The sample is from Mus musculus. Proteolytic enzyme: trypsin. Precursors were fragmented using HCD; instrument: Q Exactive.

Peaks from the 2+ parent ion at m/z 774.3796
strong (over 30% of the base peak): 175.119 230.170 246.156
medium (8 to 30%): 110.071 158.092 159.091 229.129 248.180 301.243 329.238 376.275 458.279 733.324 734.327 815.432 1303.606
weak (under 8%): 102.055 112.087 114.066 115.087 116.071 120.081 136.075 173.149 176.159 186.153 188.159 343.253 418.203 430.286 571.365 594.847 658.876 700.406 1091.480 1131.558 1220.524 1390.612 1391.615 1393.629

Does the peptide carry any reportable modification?
Yes, modified as follows: a TMT 6/10/11-plex tag on the N-terminus and deamidation on N9.

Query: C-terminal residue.
Arginine, written R.

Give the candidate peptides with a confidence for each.
1. [TMT6plex]-VELEDWEGN[Deamidated]AR, 99%

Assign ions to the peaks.
246.156 -> y2 | 230.170 -> whole tag | 175.119 -> y1 | 815.432 -> b5 | 458.279 -> b2 | 329.238 -> b1 | 301.243 -> a1 | 733.324 -> y6 | 159.091 -> immonium W | 158.092 -> y1-NH3 | 229.129 -> y2-NH3 | 418.203 -> y4 | 102.055 -> immonium E | 430.286 -> a2 | 112.087 -> immonium R-NH3 | 571.365 -> b3 | 700.406 -> b4